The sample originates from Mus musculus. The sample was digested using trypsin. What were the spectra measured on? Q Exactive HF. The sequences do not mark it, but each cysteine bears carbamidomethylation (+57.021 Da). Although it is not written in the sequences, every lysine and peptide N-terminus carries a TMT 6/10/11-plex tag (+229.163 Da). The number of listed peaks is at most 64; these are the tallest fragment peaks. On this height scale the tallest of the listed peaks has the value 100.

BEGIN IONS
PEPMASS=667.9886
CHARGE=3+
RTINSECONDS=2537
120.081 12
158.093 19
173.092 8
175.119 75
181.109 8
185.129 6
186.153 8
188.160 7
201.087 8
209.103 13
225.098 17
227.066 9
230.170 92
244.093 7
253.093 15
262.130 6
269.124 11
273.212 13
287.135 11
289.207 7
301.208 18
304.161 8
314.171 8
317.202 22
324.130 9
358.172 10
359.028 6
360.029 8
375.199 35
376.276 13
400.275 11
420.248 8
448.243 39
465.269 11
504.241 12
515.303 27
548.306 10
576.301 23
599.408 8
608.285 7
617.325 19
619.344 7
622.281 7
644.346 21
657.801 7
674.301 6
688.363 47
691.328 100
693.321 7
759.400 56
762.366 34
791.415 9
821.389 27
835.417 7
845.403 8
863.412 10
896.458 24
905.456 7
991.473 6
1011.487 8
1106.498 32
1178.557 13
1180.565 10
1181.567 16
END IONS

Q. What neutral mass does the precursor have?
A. 2000.944 Da, which is the difference m/z − 1.00728 multiplied by 3.

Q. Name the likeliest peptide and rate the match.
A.
#1 SMQDATQDHAALEAER | 99%

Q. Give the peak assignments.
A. 158.093 y1-NH3; 173.092 internal AT; 175.119 y1; 181.109 internal HA-CO; 185.129 internal AL; 201.087 internal EA; 209.103 internal HA; 225.098 internal DH-CO; 230.170 tag ion; 244.093 internal QD; 253.093 internal DH; 287.135 y2-NH3; 289.207 a1; 304.161 y2; 314.171 internal ALE; 317.202 b1; 324.130 internal DHA; 358.172 y3-NH3; 375.199 y3; 420.248 a2; 448.243 b2; 504.241 y4; 548.306 a3; 576.301 b3; 617.325 y5; 622.281 b9(2+); 657.801 b10(2+); 674.301 b4-NH3; 688.363 y6; 691.328 b4; 693.321 b11(2+); 759.400 y7; 762.366 b5; 835.417 a6; 845.403 b6-H2O; 863.412 b6; 896.458 y8; 991.473 b7; 1011.487 y9; 1106.498 b8
Apparently also in the isolation window: AVDEFNQQR, 2+, precursor 668.35. Ions: 400.275 b2; 515.303 b3; 644.346 b4; 791.415 b5; 821.389 y6; 905.456 b6